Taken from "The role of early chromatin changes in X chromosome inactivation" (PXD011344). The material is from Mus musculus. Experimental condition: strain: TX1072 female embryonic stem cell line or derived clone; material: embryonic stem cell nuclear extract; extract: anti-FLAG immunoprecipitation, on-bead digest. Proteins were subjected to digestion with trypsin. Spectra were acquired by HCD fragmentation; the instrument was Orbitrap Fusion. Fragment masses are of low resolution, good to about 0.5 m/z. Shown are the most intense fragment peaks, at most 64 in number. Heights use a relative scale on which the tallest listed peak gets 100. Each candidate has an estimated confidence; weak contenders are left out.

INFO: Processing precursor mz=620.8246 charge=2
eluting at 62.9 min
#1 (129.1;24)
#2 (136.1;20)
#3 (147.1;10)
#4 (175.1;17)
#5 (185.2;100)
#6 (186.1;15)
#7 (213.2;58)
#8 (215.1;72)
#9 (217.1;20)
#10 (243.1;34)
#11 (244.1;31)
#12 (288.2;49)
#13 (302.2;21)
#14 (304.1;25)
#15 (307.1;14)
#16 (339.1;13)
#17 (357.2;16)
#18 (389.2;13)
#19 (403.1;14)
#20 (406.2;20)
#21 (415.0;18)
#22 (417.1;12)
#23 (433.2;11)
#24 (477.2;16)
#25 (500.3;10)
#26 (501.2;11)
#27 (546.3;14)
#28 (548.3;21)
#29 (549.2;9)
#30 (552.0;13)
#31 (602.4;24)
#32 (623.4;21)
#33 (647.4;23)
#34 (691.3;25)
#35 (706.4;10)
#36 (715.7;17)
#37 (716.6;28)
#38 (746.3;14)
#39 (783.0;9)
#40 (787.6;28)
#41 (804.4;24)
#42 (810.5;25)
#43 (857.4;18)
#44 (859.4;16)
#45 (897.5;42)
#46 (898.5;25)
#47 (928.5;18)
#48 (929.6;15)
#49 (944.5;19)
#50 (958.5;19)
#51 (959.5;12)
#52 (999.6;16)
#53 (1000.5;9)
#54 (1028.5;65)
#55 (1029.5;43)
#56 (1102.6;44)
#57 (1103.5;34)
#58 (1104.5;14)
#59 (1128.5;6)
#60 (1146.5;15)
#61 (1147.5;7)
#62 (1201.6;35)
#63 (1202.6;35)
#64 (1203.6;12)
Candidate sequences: {"LVMSYVAAVCGK": "99%"}
PTMs: none; Formula: C55H93N13O15S2; Share of listed intensity explained: 36%; Bonds covered: 9 of 11; Precursor neutral mass: 1239.635 Da; Order not shown by the fragments: L1-V2, C10-G11
Peak annotations: 129.1 [y1-H2O] | 136.1 [immonium Y] | 147.1 [y1] | 185.2 [a2] | 213.2 [b2] | 307.1 [y3] | 389.2 [y4-NH3] | 406.2 [y4] | 477.2 [y5] | 548.3 [y6] | 549.2 [y6 13C] | 647.4 [y7] | 810.5 [y8] | 897.5 [y9] | 898.5 [y9 13C] | 1028.5 [y10] | 1029.5 [y10 13C]